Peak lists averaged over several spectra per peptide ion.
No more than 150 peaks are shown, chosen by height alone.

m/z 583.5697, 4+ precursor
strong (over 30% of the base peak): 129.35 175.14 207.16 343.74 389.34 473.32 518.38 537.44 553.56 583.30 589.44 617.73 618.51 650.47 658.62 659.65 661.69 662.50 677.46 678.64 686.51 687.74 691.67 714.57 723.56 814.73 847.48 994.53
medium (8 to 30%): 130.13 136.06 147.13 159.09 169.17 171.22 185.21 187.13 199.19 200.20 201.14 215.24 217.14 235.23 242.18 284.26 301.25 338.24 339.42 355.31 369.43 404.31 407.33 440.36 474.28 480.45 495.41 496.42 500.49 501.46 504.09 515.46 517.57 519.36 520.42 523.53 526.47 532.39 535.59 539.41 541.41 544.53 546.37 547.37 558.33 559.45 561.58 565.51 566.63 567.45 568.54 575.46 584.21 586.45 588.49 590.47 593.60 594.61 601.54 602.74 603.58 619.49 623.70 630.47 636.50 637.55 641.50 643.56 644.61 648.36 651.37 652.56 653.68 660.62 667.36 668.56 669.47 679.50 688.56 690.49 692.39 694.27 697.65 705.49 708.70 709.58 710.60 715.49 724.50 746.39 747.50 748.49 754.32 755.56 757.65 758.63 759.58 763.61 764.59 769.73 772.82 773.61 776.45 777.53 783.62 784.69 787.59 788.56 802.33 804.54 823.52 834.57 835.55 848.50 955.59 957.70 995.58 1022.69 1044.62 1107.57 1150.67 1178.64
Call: AGLLVRPWEQHSAVTPAETIR, probability 0.99
Calculated mass: 2330.2495 Da; Residues the ladder does not order: A1-L3, V5-Q10, T19-I20
Identified fragments:
| m/z | ion |
|---|---|
| 159.09 | imm(W) |
| 175.14 | y1 |
| 242.18 | b3 |
| 343.74 | y6^2 |
| 355.31 | b4 |
| 389.34 | y3 |
| 518.38 | y4 |
| 519.36 | y4 M+1 |
| 589.44 | y5 |
| 590.47 | y5 M+1 |
| 644.61 | b11^2 |
| 686.51 | y6 |
| 690.49 | b7-NH3 |
| 723.56 | b13^2 |
| 772.82 | b14^2 |
| 787.59 | y7 |
| 788.56 | y7 M+1 |
| 823.52 | b15^2 |
| 957.70 | y9 |
| 1022.69 | b9 or b19^2 |
| 1044.62 | y10 |
| 1150.67 | b10 |

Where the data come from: The biological source of the sample is Zea mays. Fragmentation | HCD. Fragment tolerance: 0.5 m/z.